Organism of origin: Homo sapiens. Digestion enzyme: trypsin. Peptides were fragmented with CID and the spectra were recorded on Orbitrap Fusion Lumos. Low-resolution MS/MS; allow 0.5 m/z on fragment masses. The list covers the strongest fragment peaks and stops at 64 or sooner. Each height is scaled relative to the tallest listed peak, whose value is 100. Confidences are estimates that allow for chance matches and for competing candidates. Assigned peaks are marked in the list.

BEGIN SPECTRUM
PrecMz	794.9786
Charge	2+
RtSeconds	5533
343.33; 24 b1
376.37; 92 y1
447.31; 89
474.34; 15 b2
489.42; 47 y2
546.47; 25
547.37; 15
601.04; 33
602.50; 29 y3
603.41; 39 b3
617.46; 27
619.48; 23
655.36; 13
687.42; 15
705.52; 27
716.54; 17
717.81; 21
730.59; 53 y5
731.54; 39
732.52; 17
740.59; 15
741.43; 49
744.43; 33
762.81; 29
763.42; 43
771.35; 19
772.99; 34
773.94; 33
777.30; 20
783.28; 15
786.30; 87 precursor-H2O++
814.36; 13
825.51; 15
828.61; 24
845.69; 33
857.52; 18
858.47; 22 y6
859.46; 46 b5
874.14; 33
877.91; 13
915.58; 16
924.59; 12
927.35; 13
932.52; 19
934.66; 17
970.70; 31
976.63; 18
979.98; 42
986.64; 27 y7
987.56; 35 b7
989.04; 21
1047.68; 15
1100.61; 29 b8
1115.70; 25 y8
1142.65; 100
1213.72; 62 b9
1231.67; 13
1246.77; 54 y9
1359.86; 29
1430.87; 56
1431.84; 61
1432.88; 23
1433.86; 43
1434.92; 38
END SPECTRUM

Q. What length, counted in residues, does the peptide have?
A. Its length is 10 residues.

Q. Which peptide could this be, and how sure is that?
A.
  [TMT6plex]-LMEQQGALLK[TMT6plex] (confidence 0.99)